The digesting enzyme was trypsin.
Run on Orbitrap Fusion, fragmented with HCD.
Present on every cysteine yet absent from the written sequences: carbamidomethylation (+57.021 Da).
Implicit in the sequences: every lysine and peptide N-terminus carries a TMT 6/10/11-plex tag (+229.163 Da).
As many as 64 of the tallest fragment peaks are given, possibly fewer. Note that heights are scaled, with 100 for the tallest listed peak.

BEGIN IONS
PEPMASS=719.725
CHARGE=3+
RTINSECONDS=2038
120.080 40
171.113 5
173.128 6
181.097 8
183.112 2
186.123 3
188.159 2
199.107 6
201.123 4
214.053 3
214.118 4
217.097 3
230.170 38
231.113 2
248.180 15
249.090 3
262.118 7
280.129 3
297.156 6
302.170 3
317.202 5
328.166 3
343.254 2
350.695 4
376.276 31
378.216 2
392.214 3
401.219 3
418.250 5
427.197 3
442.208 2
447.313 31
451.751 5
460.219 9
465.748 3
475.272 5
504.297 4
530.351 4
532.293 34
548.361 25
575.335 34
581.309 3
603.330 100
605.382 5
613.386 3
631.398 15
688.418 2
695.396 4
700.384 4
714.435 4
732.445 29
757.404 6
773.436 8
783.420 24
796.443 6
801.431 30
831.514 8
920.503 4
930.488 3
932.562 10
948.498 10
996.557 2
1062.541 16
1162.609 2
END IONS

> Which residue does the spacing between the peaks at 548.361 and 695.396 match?
A gap of 147.035 fits methionine (M) with oxidation, residue mass 147.035.

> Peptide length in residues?
A total of 17 residues.

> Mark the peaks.
  376.276 y1 +K
  447.313 y2 +A
  548.361 y3 +T
  695.396 y4 +M[+15.9949]
  796.443 y5 +T
  996.557 y7 +TV
  317.202 b1 +S
  418.250 b2 +T
  475.272 b3 +G
  532.293 b4 +G
  603.330 b5 +A
  700.384 b6 +P
  801.431 b7 +T
  948.498 b8 +F
  1062.541 b9 +N
  530.351 y3-H2O
  631.398 y4-CH4SO
  732.445 y5-CH4SO
  831.514 y6-CH4SO
  932.562 y7-CH4SO
  783.420 b7-H2O
  930.488 b8-H2O
  504.297 a4
  575.335 a5
  773.436 a7
  920.503 a8
  171.113 internal PT-CO
  173.128 internal VT-CO
  181.097 internal PT-H2O
  183.112 internal VT-H2O
  186.123 internal NV-CO
  199.107 internal PT
  201.123 internal VT
  214.118 internal NV
  249.090 internal TM[+15.9949]
  262.118 internal FN
  302.170 internal TVT
  460.219 internal PTFN
  120.080 immonium F
  230.170 whole tag

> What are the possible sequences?
STGGAPTFNVTVTM[+15.9949]TAK
How sure: very strong, 99%

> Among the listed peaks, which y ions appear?
y1, y2, y3, y4, y5 and y7.